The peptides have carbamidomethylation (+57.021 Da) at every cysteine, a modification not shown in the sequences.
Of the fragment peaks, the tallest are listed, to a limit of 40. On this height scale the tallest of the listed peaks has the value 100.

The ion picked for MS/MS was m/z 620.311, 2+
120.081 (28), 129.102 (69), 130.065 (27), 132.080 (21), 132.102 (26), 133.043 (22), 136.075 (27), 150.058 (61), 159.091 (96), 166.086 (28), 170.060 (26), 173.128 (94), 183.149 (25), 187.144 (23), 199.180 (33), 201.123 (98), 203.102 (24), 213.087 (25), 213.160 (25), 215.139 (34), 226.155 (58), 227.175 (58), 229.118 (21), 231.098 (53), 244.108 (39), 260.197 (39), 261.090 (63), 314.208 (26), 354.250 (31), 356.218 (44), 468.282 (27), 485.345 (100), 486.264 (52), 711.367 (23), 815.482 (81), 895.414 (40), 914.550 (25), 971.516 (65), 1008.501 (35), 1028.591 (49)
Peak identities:
y1 +M 150.06
b2 +SL 201.12
b3 +L 314.21
y2-H2O 261.09
b5-H2O 468.28
a2 173.13
Best candidate: SLLTASSSITEM (0.75); alternatively something else (0.25)

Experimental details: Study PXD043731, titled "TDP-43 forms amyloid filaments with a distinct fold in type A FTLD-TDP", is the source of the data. The sample is from Homo sapiens. Protein digestion was performed with chymotrypsin. Instrument: Orbitrap Eclipse; fragmentation: HCD.